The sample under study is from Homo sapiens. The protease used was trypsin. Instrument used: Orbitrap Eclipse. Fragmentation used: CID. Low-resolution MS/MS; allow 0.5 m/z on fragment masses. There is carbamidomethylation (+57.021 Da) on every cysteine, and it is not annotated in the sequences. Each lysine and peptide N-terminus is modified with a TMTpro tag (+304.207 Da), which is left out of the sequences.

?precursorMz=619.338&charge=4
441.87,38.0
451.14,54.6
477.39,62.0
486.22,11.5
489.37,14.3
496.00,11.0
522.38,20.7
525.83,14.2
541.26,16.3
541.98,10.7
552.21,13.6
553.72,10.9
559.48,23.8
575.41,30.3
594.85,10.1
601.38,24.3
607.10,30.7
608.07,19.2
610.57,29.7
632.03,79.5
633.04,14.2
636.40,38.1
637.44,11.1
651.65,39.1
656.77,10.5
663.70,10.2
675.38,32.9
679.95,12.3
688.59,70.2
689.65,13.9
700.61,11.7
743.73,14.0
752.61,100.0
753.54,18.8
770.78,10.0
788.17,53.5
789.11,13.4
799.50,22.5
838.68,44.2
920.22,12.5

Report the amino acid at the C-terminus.
Arginine, symbol R.

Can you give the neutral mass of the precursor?
A neutral mass of 2473.323 Da follows from (m/z − 1.00728) × 4.

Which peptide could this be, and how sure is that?
ALFYTAQIICGLEHLHQR, probability 0.99

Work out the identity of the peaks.
575.41 = y9 2+; 632.03 = y10 2+; 688.59 = y11 2+; 752.61 = y12 2+; 788.17 = y13 2+; 525.83 = y13 3+; 838.68 = y14 2+; 559.48 = y14 3+; 920.22 = y15 2+; 700.61 = y17 3+; 489.37 = b2; 636.40 = b3; 799.50 = b4; 663.70 = b9 2+; 743.73 = b10 2+ or y12-H2O 2+; 637.44 = b3 isotope

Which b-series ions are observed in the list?
b2, b3, b4 and b9.

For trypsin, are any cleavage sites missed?
Zero missed sites.

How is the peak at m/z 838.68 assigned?
m/z 838.68 is y14 2+: the last 14 residues (TAQIICGLEHLHQR), charge 2+.

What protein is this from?
Rhodopsin kinase GRK1 (GRK1, Q15835), residues 294 to 311.